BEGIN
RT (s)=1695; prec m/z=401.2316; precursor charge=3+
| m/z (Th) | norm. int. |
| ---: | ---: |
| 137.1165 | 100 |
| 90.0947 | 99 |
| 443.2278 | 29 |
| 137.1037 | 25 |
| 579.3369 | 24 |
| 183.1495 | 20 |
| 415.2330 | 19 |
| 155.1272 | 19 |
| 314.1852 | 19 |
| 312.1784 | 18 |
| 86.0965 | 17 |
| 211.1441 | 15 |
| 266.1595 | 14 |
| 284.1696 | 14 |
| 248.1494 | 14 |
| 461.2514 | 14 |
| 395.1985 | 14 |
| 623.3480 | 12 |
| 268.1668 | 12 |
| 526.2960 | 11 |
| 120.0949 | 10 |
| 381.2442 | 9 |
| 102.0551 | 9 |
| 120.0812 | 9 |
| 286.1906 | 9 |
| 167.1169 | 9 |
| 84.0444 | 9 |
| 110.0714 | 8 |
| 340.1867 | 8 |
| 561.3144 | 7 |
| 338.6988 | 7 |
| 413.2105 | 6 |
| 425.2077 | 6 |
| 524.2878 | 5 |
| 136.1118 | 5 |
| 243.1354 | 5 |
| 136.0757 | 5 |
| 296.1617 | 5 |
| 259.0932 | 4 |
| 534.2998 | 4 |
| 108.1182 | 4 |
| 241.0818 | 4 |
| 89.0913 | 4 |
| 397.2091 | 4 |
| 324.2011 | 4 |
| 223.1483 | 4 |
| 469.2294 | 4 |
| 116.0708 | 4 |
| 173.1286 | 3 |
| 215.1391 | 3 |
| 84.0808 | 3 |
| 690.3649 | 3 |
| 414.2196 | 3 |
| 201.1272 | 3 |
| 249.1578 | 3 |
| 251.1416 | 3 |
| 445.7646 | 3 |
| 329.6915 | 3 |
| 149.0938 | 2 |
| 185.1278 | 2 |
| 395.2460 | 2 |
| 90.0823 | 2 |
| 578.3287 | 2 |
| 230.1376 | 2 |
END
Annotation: [(155.1272, "y1"), (284.1696, "y2"), (413.2105, "y3"), (526.2960, "y4"), (623.3480, "y5"), (312.1784, "y5^2+"), (314.1852, "b2"), (443.2278, "b3"), (579.3369, "b4"), (338.6988, "b5^2+"), (524.2878, "b8^2+"), (137.1165, "y1-18"), (266.1595, "y2-18"), (395.1985, "y3-18"), (329.6915, "b5-18^2+"), (286.1906, "a2"), (415.2330, "a3"), (340.1867, "internal-PLE"), (469.2294, "internal-PLEE"), (84.0444, "immonium E-18"), (86.0965, "immonium L/I"), (102.0551, "immonium E"), (120.0812, "immonium F")]
Assignment: R[Label:13C(6)15N(4)]FEK[Label:13C(6)15N(2)]PLEEK[Label:13C(6)15N(2)], 99%
Modified residues: a heavy SILAC label on R1, a heavy SILAC label on K4 and a heavy SILAC label on K9; Elemental formula: C35[13C]18H86N6[15N]8O16; Mass error: +1.4 ppm; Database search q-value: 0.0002; Source protein: SERPINE1 mRNA-binding protein 1 (SERBP1, Q8NC51); Position in protein: 137-145; Protein's organism: Homo sapiens; Neutral mass: 1200.673 Da; Stretches of unproven order: R1-F2

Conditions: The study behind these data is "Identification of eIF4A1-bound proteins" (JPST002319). The analysed material came from Homo sapiens. The proteins underwent trypsin digestion. Data acquired on Q Exactive.